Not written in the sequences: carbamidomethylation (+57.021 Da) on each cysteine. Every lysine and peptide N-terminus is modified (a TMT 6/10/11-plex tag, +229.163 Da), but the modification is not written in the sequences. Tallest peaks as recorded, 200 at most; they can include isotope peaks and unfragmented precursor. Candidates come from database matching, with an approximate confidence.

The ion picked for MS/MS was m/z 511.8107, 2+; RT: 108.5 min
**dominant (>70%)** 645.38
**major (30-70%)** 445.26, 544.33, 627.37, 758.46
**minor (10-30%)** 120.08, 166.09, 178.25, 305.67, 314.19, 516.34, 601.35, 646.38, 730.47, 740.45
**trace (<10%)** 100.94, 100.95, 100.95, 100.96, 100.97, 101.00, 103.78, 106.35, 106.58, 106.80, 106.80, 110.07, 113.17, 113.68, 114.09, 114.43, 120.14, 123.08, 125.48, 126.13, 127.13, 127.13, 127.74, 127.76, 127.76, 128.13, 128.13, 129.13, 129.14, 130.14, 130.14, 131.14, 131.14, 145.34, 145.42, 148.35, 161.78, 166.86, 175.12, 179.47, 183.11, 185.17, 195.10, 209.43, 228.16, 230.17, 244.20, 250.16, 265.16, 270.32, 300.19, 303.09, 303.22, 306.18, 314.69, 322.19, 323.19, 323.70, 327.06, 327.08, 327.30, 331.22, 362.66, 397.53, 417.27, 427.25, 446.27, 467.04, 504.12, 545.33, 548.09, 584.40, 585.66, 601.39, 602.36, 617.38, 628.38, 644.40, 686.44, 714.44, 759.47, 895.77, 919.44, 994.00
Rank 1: TNVTLVF
Estimated confidence: very strong
Chemical formula: C45[13C]4H80N9[15N]O13
Monoisotopic mass: 1021.6011 Da
Mass error: +5.6 ppm
Backbone bonds with an ion: 6 of 6
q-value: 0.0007
Source protein: Probable transaldolase (tal, B8FZ81)
Species: Desulfitobacterium hafniense
Specificity: one end was not made by the enzyme
Stretches of unproven order: none
Explained peaks:
120.08	imm F
126.13	reporter
127.13	reporter
127.13	reporter
128.13	reporter
128.13	reporter
129.13	reporter
129.14	reporter
130.14	reporter
130.14	reporter
131.14	reporter
131.14	reporter
166.09	y(1)
230.17	whole tag
265.16	y(2)
303.22	a(1)
331.22	b(1)
417.27	a(2)
427.25	b(2)-H2O
445.26	b(2)
446.27	b(2) iso1
516.34	a(3)
544.33	b(3)
545.33	b(3) iso1
617.38	a(4)
627.37	b(4)-H2O
628.38	b(4)-H2O iso1
645.38	b(4)
646.38	b(4) iso1
730.47	a(5)
740.45	b(5)-H2O
758.46	b(5)
759.47	b(5) iso1

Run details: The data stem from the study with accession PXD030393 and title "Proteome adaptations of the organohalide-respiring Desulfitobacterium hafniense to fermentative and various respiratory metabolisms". The sample was obtained from Desulfitobacterium hafniense DCB-2. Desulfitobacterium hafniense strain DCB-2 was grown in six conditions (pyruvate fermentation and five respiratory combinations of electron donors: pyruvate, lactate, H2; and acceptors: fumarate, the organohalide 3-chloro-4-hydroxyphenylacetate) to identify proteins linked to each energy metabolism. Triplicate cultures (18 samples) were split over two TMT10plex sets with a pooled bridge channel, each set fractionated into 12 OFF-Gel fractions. Sample details: strain: DCB-2; material: cells; extract: OFF-Gel peptide fraction; fraction: 04. The protease used was trypsin. Recorded with HCD fragmentation (instrument: Orbitrap Fusion Lumos).